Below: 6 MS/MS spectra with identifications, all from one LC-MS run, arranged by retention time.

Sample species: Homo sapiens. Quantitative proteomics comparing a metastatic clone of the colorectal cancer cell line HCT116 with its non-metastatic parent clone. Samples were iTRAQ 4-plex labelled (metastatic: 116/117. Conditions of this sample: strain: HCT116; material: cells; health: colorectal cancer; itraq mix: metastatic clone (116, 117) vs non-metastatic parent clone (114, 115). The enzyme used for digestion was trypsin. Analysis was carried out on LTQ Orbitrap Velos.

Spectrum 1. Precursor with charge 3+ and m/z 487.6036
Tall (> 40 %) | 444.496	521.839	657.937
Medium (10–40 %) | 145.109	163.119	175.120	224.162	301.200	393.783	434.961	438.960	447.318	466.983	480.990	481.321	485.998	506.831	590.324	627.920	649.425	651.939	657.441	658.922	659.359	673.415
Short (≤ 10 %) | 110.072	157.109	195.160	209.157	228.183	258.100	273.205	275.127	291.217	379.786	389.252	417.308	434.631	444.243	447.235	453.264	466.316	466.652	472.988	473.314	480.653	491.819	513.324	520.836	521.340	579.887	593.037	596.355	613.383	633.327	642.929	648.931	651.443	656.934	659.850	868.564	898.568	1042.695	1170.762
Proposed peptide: (+144.10)-HHHK(+144.10)EDTLR
Probability: 0.90
Mods: an iTRAQ 4-plex tag on the N-terminus and an iTRAQ 4-plex tag on K4 | Chemical formula: C57[13C]6H101N21[15N]2O17 | Precursor mass error: +0.1 ppm
Fragment matches:
  110.072 immonium H
  145.109 whole tag
  157.109 y1-H2O
  175.120 y1
  389.252 y3
  453.264 y6++
  590.324 y8++
  633.327 y5

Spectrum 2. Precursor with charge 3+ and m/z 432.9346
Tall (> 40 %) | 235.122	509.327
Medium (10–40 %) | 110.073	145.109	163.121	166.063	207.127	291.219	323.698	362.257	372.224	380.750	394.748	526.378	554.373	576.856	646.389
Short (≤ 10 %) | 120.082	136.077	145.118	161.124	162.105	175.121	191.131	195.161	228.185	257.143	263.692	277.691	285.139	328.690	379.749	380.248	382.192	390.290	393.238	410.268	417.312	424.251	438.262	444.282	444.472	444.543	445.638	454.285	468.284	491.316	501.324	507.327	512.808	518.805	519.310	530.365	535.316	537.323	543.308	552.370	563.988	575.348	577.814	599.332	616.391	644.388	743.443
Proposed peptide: (+144.10)-K(+144.10)HPHFAK(+144.10)
Probability: 0.99
Mods: an iTRAQ 4-plex tag on the N-terminus, an iTRAQ 4-plex tag on K1 and an iTRAQ 4-plex tag on K7 | Chemical formula: C53[13C]9H97N16[15N]3O11 | Precursor mass error: -0.6 ppm
Fragment matches:
  110.073 immonium H
  120.082 immonium F
  207.127 int. HP-CO
  235.122 int. HP
  257.143 int. HF-CO
  277.691 b2++
  285.139 int. HF
  291.219 y1
  323.698 y4++
  362.257 y2
  372.224 y5++
  382.192 int. PHF
  394.748 b4++
  417.312 b1
  468.284 b5++
  491.316 y3-H2O
  509.327 y3
  526.378 a2
  554.373 b2
  646.389 y4
  743.443 y5

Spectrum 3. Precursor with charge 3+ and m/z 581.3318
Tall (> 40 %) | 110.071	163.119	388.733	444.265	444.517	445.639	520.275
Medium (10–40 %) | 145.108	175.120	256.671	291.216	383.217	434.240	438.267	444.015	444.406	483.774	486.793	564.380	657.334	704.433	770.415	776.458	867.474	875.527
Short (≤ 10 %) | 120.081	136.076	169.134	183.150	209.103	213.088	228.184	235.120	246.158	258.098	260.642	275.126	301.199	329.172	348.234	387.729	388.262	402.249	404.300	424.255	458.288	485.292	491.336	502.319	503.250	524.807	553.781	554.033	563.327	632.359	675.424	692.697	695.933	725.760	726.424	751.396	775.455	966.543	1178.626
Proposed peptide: (+144.10)-FK(+144.10)PDVPLHHHAR
Probability: 0.99
Mods: an iTRAQ 4-plex tag on the N-terminus and an iTRAQ 4-plex tag on K2 | Chemical formula: C75[13C]6H124N24[15N]2O17 | Precursor mass error: -2.5 ppm
Fragment matches:
  110.071 immonium H
  120.081 immonium F
  175.120 y1
  209.103 int. HA
  213.088 int. PD
  246.158 y2
  260.642 y4++
  275.126 int. HH
  329.172 y5++
  383.217 y3
  388.733 b4++
  434.240 y7++
  438.267 b5++
  483.774 y8++
  486.793 b6++
  503.250 y4-NH3
  520.275 y4
  564.380 b2
  657.334 y5
  770.415 y6
  776.458 b4
  867.474 y7
  875.527 b5
  966.543 y8
  1178.626 y10

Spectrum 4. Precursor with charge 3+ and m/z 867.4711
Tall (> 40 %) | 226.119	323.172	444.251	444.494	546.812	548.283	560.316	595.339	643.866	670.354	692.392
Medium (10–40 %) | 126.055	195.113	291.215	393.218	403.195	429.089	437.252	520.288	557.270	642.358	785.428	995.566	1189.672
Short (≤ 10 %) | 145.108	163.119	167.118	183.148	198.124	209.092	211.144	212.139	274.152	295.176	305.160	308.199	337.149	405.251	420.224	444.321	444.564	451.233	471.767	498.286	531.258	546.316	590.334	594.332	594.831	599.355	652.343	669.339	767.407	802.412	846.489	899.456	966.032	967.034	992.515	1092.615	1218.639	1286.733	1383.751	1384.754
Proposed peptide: (+144.10)-EEPGLPPQPQPPPPPLPQPGDK(+144.10)
Probability: 0.99
Mods: an iTRAQ 4-plex tag on the N-terminus and an iTRAQ 4-plex tag on K22 | Chemical formula: C114[13C]6H186N28[15N]2O34 | Precursor mass error: +1.0 ppm
Fragment matches:
  145.108 whole tag
  183.148 int. LP-CO
  195.113 y2-NH3++
  198.124 int. PQ-CO
  211.144 int. LP
  226.119 int. PQ
  274.152 b1
  291.215 y1
  308.199 int. LPP
  323.172 int. PPQ
  393.218 y6++
  403.195 b2
  405.251 int. PPPL
  420.224 int. PPQP
  451.233 int. PQPQ
  498.286 y8++
  546.812 y9++
  548.283 int. PPQPQ
  557.270 b4
  560.316 y4
  590.334 int. PGLPPQ
  595.339 y10++
  599.355 int. PPPPPL
  642.358 a5
  643.866 y11++
  652.343 b5-H2O
  670.354 b5
  692.392 y12++
  767.407 b6
  785.428 y6
  966.032 y17++
  992.515 b8
  995.566 y8
  1092.615 y9
  1189.672 y10
  1286.733 y11

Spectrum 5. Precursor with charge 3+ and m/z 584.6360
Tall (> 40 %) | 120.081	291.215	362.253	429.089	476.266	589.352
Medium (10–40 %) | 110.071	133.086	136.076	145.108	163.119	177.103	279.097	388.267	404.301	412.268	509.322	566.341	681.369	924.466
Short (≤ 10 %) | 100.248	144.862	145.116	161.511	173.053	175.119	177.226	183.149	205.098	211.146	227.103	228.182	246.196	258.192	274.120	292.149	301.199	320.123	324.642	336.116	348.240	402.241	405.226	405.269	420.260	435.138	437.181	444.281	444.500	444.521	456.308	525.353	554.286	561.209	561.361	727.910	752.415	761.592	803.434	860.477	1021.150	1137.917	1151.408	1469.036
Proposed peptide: (+144.10)-M(+15.99)LAIYDGFDGFAK(+144.10)
Probability: 0.99
Mods: an iTRAQ 4-plex tag on the N-terminus, oxidation on M1 and an iTRAQ 4-plex tag on K13 | Chemical formula: C76[13C]6H122N16[15N]2O22S | Precursor mass error: +1.0 ppm
Fragment matches:
  120.081 immonium F
  136.076 immonium Y
  177.103 int. GF-CO
  205.098 int. GF
  279.097 int. YD
  291.215 y1
  292.149 b1
  320.123 int. DGF
  362.253 y2
  405.226 b2
  412.268 b3-CH4SO
  476.266 b3
  509.322 y3
  525.353 b4-CH4SO
  566.341 y4
  589.352 b4
  681.369 y5
  752.415 b5
  924.466 b7

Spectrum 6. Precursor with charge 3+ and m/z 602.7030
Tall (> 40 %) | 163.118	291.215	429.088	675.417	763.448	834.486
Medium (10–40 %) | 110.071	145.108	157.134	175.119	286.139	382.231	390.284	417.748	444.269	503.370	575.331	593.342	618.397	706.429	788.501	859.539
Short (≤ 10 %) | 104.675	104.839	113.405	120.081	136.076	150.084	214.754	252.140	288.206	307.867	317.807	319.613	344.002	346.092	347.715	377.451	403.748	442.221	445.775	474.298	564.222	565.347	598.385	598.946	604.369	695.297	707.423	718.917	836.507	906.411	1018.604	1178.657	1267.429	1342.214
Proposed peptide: (+144.10)-LTSFIGAIAIGDLVK(+144.10)
Probability: 0.99
Mods: an iTRAQ 4-plex tag on the N-terminus and an iTRAQ 4-plex tag on K15 | Chemical formula: C79[13C]6H144N18[15N]2O22 | Precursor mass error: -1.9 ppm
Fragment matches:
  120.081 immonium F
  286.139 int. IGD
  291.215 y1
  390.284 y2
  503.370 y3
  565.347 a4
  575.331 b4-H2O
  593.342 b4
  598.385 y11-H2O++
  618.397 y4
  675.417 y5
  706.429 b5
  763.448 b6
  788.501 y6
  834.486 b7
  859.539 y7
  1018.604 b9